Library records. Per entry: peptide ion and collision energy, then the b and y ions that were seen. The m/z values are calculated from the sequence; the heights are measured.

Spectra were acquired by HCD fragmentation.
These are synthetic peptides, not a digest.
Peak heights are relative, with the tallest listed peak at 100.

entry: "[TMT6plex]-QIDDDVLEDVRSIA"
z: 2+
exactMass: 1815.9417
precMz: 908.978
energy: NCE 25
msms:
  - [446.272, 3, "y4"]
  - [471.313, 4, "b2"]
  - [545.341, 100, "y5"]
  - [586.340, 20, "b3"]
  - [660.367, 5, "y6"]
  - [701.367, 17, "b4"]
  - [764.396, 11, "b11++"]
  - [816.394, 23, "b5"]
  - [902.494, 5, "y8"]
  - [915.462, 6, "b6"]
  - [1001.563, 17, "y9"]
  - [1028.546, 5, "b7"]
  - [1116.589, 9, "y10"]
  - [1157.589, 4, "b8"]
  - [1231.616, 11, "y11"]
  - [1272.616, 51, "b9"]
  - [1346.643, 3, "y12"]

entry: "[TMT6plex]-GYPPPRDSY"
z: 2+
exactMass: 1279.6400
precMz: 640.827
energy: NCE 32
msms:
  - [182.081, 7, "y1"]
  - [269.113, 5, "y2"]
  - [287.192, 24, "b1"]
  - [384.140, 1, "y3"]
  - [416.203, 3, "y7++"]
  - [449.261, 13, "b6++"]
  - [450.255, 100, "b2"]
  - [506.774, 26, "b7++"]
  - [540.241, 1, "y4"]
  - [547.308, 13, "b3"]
  - [550.290, 10, "b8++"]
  - [637.294, 6, "y5"]
  - [644.361, 3, "b4"]
  - [734.347, 14, "y6"]
  - [831.400, 76, "y7"]
  - [994.463, 8, "y8"]

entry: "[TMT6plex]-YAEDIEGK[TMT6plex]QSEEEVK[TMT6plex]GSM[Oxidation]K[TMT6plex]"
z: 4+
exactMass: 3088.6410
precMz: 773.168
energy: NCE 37
msms:
  - [376.276, 32, "y1"]
  - [393.234, 37, "b1"]
  - [464.271, 16, "b2"]
  - [562.349, 11, "y6++"]
  - [593.313, 21, "b3"]
  - [610.343, 5, "y3"]
  - [667.365, 11, "y4"]
  - [682.877, 26, "b8++"]
  - [691.392, 5, "y8++"]
  - [708.340, 100, "b4"]
  - [714.068, 11, "y13+++"]
  - [746.906, 26, "b9++"]
  - [790.422, 11, "b10++"]
  - [794.777, 21, "y15+++"]
  - [799.429, 37, "y10++"]
  - [808.435, 26, "b15+++"]
  - [821.424, 16, "b5"]
  - [827.442, 11, "b16+++"]
  - [833.119, 16, "y16+++"]
  - [854.943, 16, "b11++"]
  - [856.453, 11, "b17+++"]
  - [876.133, 5, "y17+++"]
  - [899.812, 5, "y18+++"]
  - [905.465, 16, "b18+++"]
  - [919.465, 21, "b12++"]
  - [950.467, 37, "b6"]
  - [983.986, 37, "b13++"]
  - [1007.488, 5, "b7"]
  - [1033.520, 16, "b14++"]
  - [1357.693, 37, "b18++"]

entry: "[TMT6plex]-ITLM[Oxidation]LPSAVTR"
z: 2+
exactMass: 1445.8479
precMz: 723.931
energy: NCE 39
msms:
  - [175.119, 73, "y1"]
  - [276.167, 12, "y2"]
  - [343.254, 100, "b1"]
  - [375.235, 6, "y3"]
  - [444.302, 51, "b2"]
  - [446.272, 13, "y4"]
  - [533.304, 4, "y5"]
  - [557.386, 38, "b3"]
  - [630.357, 41, "y6"]
  - [704.421, 21, "b4"]
  - [743.441, 18, "y7"]
  - [817.505, 13, "b5"]
  - [890.476, 2, "y8"]
  - [1001.590, 2, "b7"]
  - [1003.560, 2, "y9"]
  - [1072.627, 2, "b8"]
  - [1104.608, 6, "y10"]
  - [1171.696, 1, "b9"]

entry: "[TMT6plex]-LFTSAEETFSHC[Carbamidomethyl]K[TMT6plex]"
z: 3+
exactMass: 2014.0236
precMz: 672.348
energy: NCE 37
msms:
  - [268.657, 1, "y2++"]
  - [337.186, 39, "y3++"]
  - [343.254, 19, "b1"]
  - [376.276, 46, "y1"]
  - [380.702, 20, "y4++"]
  - [454.237, 9, "y5++"]
  - [490.323, 11, "b2"]
  - [504.760, 10, "y6++"]
  - [536.306, 100, "y2"]
  - [569.282, 4, "y7++"]
  - [591.370, 14, "b3"]
  - [633.803, 2, "y8++"]
  - [673.365, 39, "y3"]
  - [678.402, 23, "b4"]
  - [712.838, 3, "y10++"]
  - [740.370, 2, "b11++"]
  - [749.440, 37, "b5"]
  - [760.397, 40, "y4"]
  - [836.896, 3, "y12++"]
  - [878.482, 43, "b6"]
  - [907.466, 15, "y5"]
  - [1007.525, 37, "b7"]
  - [1008.513, 22, "y6"]
  - [1108.572, 21, "b8"]
  - [1137.556, 5, "y7"]
  - [1255.641, 5, "b9"]
  - [1266.599, 3, "y8"]
  - [1337.636, 2, "y9"]
  - [1342.673, 9, "b10"]

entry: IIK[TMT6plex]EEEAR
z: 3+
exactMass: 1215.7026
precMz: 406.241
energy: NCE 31
msms:
  - [175.119, 10, "y1"]
  - [227.175, 5, "b2"]
  - [246.156, 17, "y2"]
  - [292.720, 2, "b3++"]
  - [375.199, 9, "y3"]
  - [495.775, 100, "y6++"]
  - [504.241, 9, "y4"]
  - [552.317, 34, "y7++"]
  - [584.433, 2, "b3"]
  - [633.284, 15, "y5"]

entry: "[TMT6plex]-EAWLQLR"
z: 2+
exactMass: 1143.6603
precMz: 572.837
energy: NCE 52
msms:
  - [175.119, 64, "y1"]
  - [288.203, 10, "y2"]
  - [358.216, 4, "y5++"]
  - [359.213, 74, "b1"]
  - [416.262, 5, "y3"]
  - [430.250, 100, "b2"]
  - [529.346, 4, "y4"]
  - [616.329, 36, "b3"]
  - [715.425, 1, "y5"]
  - [729.413, 5, "b4"]
  - [786.462, 3, "y6"]